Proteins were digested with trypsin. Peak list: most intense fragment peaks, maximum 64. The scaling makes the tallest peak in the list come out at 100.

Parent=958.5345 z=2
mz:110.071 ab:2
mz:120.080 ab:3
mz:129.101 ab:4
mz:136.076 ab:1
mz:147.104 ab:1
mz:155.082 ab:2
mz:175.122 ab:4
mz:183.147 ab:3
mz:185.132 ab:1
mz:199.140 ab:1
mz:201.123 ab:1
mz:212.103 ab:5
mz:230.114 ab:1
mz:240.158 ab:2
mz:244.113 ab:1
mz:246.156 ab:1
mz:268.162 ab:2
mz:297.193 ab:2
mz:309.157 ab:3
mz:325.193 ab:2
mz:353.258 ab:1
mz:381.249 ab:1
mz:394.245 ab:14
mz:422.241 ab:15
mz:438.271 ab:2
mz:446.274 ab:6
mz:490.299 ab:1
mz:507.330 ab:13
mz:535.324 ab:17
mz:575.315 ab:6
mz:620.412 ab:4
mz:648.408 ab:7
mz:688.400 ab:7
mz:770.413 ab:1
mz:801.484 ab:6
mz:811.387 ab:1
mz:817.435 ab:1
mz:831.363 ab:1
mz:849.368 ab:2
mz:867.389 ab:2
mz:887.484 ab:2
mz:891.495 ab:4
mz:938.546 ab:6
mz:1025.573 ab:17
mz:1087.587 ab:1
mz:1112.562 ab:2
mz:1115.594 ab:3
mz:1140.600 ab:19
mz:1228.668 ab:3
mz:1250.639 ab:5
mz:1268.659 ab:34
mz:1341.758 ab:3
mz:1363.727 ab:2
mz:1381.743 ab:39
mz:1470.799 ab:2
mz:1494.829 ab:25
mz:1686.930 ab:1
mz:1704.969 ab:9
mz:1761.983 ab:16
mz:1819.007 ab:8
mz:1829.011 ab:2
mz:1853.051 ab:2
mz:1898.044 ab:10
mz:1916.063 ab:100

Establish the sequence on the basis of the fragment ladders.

Precursor: m/z 958.5345; charge: 2+; neutral mass: 1915.054 Da.

Stepping through the y ions from the C-terminus, beginning from water plus a proton (19.018):
y1 175.122: +156.104 = R
y2 246.156: +71.034 = A
y4 446.274: +200.118 = maybe L/I + S, or T + V; order not shown
y5 575.315: +129.041 = E
y6 688.400: +113.085 = L/I
y7 801.484: +113.084 = L/I
y8 938.546: +137.062 = H
y9 1025.573: +87.027 = S
y10 1140.600: +115.027 = D
y11 1268.659: +128.059 = Q
y12 1381.743: +113.084 = L/I
y13 1494.829: +113.086 = L/I
y15 1704.969: +210.140 = maybe L/I + P; order not shown
y16 1761.983: +57.014 = G
y17 1819.007: +57.024 = G
Step from the last y ion to MH+: 97.05 = P

We read the b series from the N-terminus, starting from a proton (1.007):
b2 155.082: +154.075 = maybe G + P; order not shown
b3 212.103: +57.021 = G
b4 309.157: +97.054 = P
b5 422.241: +113.084 = L/I
b6 535.324: +113.083 = L/I
b7 648.408: +113.084 = L/I
b9 891.495: +243.087 = maybe D + Q, or E + N, or G + W; order not shown
b11 1115.594: +224.099 = maybe H + S; order not shown
b12 1228.668: +113.074 = L/I
b13 1341.758: +113.090 = L/I
b14 1470.799: +129.041 = E

These steps get as far as PGGPLLLQDSHLLE[gap 200.118]AR, leaving the gaps open. Mass does not tell L from I, so L stands for either.

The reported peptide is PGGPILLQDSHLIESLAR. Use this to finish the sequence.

200.118 = SL (calculated 200.116)
Whole peptide: calculated 1915.053 Da, measured 1915.054.

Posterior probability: 0.99
Explained peaks: {"Imm-H": 110.07, "b2": 155.08, "y1": 175.12, "internal SL": 201.12, "b3": 212.10, "y2": 246.16, "b4": 309.16, "internal GPIL": 381.25, "a5": 394.25, "b5": 422.24, "y4": 446.27, "a6": 507.33, "b6": 535.32, "y5": 575.32, "a7": 620.41, "b7": 648.41, "y6": 688.40, "b15-18(2+)": 770.41, "y7": 801.48, "b9": 891.50, "y8": 938.55, "y9": 1025.57, "a11": 1087.59, "b11": 1115.59, "y10": 1140.60, "b12": 1228.67, "y11-18": 1250.64, "y11": 1268.66, "b13": 1341.76, "y12-18": 1363.73, "y12": 1381.74, "b14": 1470.80, "y13": 1494.83, "y15": 1704.97, "y16": 1761.98, "y17": 1819.01, "precursor": 1916.06}